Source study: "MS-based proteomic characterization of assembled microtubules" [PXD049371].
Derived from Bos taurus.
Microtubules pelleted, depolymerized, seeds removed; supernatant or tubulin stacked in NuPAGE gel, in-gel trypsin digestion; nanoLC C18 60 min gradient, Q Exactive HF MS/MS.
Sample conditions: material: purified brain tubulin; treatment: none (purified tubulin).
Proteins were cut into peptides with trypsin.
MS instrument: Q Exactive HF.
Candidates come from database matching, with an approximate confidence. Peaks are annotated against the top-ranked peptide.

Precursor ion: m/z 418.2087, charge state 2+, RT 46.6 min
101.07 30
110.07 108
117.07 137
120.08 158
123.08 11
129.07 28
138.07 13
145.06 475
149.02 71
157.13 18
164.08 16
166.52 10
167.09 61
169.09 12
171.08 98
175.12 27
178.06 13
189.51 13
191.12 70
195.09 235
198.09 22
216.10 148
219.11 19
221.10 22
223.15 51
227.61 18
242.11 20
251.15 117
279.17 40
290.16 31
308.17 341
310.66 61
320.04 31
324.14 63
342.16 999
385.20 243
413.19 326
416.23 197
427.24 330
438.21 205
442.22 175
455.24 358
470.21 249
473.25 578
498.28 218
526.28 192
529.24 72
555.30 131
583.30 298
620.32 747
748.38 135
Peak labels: immonium H (110.07), a2 (117.07), immonium F (120.08), b2 (145.06), b3-H2O (198.09), b3 (216.10), y2 (279.17), internal-GHL (308.17), y5++ (310.66), internal-FGH (342.16), internal-AFGH (413.19), y3 (416.23), y4-H2O (455.24), y4 (473.25), y5 (620.32), y7 (748.38)
ID: SGAFGHLF [very strong]
Mods: none; Calculated monoisotopic mass: 834.4024 Da; Cleavages seen: 6 of 7; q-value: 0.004; From protein: Tubulin beta-3 chain (TUBB3, Q2T9S0); Position in protein: 78-85; Species: Bos taurus; Measured neutral mass: 834.403 Da; Specificity: one end was not made by the enzyme; Residues the ladder does not order: L7-F8